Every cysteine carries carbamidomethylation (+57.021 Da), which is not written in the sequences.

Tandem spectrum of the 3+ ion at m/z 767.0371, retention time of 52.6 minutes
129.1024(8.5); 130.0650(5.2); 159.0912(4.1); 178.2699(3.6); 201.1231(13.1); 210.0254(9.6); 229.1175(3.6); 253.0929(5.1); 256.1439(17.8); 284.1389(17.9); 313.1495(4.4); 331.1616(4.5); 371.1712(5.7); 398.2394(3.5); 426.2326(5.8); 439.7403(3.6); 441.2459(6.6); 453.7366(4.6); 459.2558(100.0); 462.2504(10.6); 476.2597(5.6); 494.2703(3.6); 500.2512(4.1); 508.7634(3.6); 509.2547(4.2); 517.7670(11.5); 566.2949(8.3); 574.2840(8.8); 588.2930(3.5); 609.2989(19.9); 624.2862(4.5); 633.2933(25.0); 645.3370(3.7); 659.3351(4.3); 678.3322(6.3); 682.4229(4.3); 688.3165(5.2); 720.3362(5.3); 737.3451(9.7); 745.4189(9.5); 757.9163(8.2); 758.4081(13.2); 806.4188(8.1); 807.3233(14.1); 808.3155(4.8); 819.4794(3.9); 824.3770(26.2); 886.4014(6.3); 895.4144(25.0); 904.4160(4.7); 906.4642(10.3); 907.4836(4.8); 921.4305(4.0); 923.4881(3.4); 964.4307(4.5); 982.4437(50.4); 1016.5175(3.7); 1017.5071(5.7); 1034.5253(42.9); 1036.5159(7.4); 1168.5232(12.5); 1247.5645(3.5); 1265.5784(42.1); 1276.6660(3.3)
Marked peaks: y5 = 459.2558; y10 = 982.4437; b9 = 1034.5253; y12 = 1265.5784; y8 = 824.3770; y9 = 895.4144; y12^2 = 633.2933; b5 = 609.2989; internal-PW = 284.1389; internal-PW-CO = 256.1439; a2 = 201.1231; y11 = 1168.5232; b9^2 = 517.7670; b8 = 906.4642; y7 = 737.3451; y6 = 574.2840; y1-H2O = 129.1024; b10^2 = 566.2949; y5-H2O = 441.2459; internal-PSLQ = 426.2326; internal-PWS = 371.1712; b9-NH3 = 1017.5071; b4-H2O = 476.2597; y13-H2O^2 = 688.3165; internal-HD = 253.0929; b8^2 = 453.7366; y10-H2O = 964.4307; y12-H2O^2 = 624.2862; internal-PGSA = 313.1495; b11^2 = 659.3351; b9-NH3^2 = 509.2547; imm W = 159.0912; b9-H2O = 1016.5175; b4 = 494.2703; b2 = 229.1175; b9-H2O^2 = 508.7634; y12-H2O = 1247.5645
Best candidate: DIKHDPSLQPWSASYDPGSAK (confidence 99%)
Modified residues: none
Formula: C102H151N27O34
Theoretical neutral mass: 2298.0917 Da
Explained intensity: 77%
Observed mass: 2298.089 Da

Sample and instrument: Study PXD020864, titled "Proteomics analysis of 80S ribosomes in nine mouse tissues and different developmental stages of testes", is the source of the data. Sample species: Mus musculus. Digestion: trypsin. Mass spectrometer: Orbitrap Fusion Lumos. Fragmentation method: HCD.